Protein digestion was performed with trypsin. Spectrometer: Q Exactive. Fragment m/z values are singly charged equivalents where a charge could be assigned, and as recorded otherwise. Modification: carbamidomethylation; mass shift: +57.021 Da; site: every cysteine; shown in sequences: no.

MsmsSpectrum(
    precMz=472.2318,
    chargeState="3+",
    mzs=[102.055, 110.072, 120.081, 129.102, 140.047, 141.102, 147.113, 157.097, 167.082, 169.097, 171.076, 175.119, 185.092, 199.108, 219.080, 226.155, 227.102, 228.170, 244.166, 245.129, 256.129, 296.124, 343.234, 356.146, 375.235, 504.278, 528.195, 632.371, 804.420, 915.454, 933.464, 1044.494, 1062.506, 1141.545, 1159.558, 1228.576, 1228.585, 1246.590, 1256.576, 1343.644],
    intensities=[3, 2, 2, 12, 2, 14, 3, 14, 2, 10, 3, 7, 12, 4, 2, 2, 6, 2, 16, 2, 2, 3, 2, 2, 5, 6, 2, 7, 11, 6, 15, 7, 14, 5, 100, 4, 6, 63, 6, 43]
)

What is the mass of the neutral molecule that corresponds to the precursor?
It comes to 1413.674 Da, via (m/z − 1.00728) × 3.

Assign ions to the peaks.
175.119 is y1 | 375.235 is y3 | 504.278 is y4 | 632.371 is y5 | 804.420 is y7 | 933.464 is y8 | 1062.506 is y9 | 1159.558 is y10 | 1246.590 is y11 | 1343.644 is y12 | 169.097 is b2 | 256.129 is b3 | 915.454 is y8-18 | 1044.494 is y9-18 | 1141.545 is y10-18 | 1228.585 is y11-18 | 141.102 is a2 | 157.097 is int. PS-28 | 167.082 is int. PS-18 | 185.092 is int. PS | 199.108 is int. PE-28 | 227.102 is int. PE | 356.146 is int. PEE | 528.195 is int. PEEGD | 102.055 is imm(E)

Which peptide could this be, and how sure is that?
APSPEEGDKESLR
Est. probability: 99%
Lower-ranked matches: none close

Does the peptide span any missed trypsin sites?
n = 1; after K9.